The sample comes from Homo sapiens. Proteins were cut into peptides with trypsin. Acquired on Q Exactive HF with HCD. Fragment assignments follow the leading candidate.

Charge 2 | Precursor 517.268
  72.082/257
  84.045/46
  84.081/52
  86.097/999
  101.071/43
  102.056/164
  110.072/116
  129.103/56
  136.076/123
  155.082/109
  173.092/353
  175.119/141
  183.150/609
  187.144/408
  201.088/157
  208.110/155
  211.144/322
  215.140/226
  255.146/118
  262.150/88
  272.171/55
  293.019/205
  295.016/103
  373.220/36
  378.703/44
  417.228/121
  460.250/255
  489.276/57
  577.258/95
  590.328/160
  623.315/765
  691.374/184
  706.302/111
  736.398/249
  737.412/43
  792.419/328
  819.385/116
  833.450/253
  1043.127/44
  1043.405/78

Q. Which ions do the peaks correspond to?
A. [(175.119, "y1"), (272.171, "y2"), (373.220, "y3"), (460.250, "y4"), (623.315, "y5"), (736.398, "y6"), (833.450, "y7"), (417.228, "y7^2"), (201.088, "b2"), (255.146, "y2-NH3"), (173.092, "a2"), (183.150, "internal PL-CO"), (211.144, "internal PL"), (84.045, "imm E-H2O"), (86.097, "imm L/I"), (102.056, "imm E"), (136.076, "imm Y")]

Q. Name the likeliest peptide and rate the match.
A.
1. AEPLYSTPR, almost certain, 99%

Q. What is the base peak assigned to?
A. The signal at m/z 86.097 is annotated imm L/I: the immonium ion of leucine or isoleucine.

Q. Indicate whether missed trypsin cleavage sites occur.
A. No site was missed.